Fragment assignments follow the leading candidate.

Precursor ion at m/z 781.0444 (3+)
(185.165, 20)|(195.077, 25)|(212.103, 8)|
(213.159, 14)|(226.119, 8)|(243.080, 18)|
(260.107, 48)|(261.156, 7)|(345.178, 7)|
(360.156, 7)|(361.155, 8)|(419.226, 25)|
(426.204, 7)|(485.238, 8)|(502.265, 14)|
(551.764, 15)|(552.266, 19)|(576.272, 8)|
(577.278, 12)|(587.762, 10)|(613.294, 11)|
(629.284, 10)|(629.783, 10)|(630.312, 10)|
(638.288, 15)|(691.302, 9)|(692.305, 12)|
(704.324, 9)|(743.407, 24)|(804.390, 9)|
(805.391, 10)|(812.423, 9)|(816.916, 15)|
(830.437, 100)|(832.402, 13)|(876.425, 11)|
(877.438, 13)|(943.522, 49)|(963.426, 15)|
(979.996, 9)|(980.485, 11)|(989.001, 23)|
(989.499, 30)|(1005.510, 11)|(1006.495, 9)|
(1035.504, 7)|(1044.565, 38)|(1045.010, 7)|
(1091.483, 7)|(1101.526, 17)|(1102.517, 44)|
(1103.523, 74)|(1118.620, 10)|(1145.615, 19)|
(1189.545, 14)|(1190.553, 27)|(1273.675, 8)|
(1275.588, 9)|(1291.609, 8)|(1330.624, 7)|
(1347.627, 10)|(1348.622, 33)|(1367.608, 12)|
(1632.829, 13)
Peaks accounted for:
m/z 419.226: y4
m/z 260.107: b2 +MQ
m/z 361.155: b3 +T
m/z 963.426: b8
m/z 1091.483: b9 +Q
m/z 243.080: b2-NH3
m/z 587.762: b10-H2O^2
m/z 638.288: b11-H2O^2
ID: MQTDKPFDQTTISLQMGTNKG - high, 85% / anything else - very low, 15%
PTMs: none
Elemental formula: C98H161N27O35S2
Precursor error: +1.0 ppm
Matched intensity: 13%
Backbone bonds with an ion: 5 of 20
Organism: Homo sapiens
Order not fixed by the main ion series: M1-Q2, D4-D8, T10-G17, T18-G21

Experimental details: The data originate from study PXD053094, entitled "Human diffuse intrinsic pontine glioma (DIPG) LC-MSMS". Species sampled: Homo sapiens. The sample: material: anti-Flag immunoprecipitate from whole-cell lysate; extract: Flag affinity pull-down, SDS-PAGE gel bands. The sample was digested using trypsin. Mass spectrometer Q Exactive HF, fragmentation HCD.